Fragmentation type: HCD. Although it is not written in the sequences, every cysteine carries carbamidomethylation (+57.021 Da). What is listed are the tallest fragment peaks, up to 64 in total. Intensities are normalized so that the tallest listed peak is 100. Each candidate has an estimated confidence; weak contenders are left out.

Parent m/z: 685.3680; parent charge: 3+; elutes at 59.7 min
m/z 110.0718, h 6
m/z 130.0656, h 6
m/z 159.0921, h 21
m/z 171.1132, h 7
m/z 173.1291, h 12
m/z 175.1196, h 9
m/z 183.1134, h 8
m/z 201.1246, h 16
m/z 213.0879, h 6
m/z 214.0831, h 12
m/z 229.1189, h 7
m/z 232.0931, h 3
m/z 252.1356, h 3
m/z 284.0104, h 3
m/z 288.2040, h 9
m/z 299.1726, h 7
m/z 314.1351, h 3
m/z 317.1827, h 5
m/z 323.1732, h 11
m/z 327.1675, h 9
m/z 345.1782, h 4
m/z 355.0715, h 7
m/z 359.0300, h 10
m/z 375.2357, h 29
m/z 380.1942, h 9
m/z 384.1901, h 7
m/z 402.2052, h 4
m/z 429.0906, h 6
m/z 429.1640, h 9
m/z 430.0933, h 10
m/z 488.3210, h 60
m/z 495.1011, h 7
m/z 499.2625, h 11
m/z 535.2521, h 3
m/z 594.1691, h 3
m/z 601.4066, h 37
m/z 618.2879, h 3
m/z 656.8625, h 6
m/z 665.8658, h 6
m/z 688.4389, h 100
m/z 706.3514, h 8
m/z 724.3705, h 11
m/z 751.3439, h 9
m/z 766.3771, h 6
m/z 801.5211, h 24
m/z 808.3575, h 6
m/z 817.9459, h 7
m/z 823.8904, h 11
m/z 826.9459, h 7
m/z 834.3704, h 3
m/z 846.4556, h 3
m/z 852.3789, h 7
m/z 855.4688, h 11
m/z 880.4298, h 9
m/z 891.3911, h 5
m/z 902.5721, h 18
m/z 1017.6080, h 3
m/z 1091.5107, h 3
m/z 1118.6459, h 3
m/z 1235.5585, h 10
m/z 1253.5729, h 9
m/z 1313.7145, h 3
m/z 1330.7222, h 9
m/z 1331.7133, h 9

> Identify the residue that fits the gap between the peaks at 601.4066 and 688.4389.
Delta = 87.0323; match: serine (S) (residue mass 87.0320).

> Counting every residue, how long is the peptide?
Length: 21 residues.

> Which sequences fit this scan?
1. GSSLGPGPAPDTDTLSLLSLR: 99%

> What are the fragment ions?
{"171.1132": "int. LG", "173.1291": "int. SL-CO", "175.1196": "y1", "183.1134": "int. SL-H2O", "201.1246": "int. SL", "213.0879": "int. PD", "214.0831": "b3-H2O", "232.0931": "b3", "252.1356": "int. PGP", "288.2040": "y2", "314.1351": "int. PDT", "317.1827": "a4", "323.1732": "int. PGPA", "327.1675": "b4-H2O", "345.1782": "b4", "375.2357": "y3", "384.1901": "b5-H2O", "402.2052": "b5", "429.1640": "int. PDTD", "488.3210": "y4", "535.2521": "int. PGPAPD", "601.4066": "y5", "656.8625": "y12-H2O^2+", "665.8658": "y12^2+", "688.4389": "y6", "706.3514": "b9-H2O", "724.3705": "b9", "801.5211": "y7", "817.9459": "y16-H2O^2+", "826.9459": "y16^2+", "846.4556": "y17-H2O^2+", "855.4688": "y17^2+", "902.5721": "y8", "1017.6080": "y9", "1118.6459": "y10", "1235.5585": "b14-H2O", "1253.5729": "b14", "1313.7145": "y12-NH3", "1330.7222": "y12"}

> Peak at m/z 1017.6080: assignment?
m/z 1017.6080 is identified as y9, representing the last 9 residues (DTLSLLSLR), charge 1+.

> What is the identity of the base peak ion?
Identity of m/z 688.4389: y6 - the last 6 residues (SLLSLR), charge 1+.

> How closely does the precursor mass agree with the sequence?
The calculated m/z equals 685.3637; accordingly, the error equals +6.3 ppm.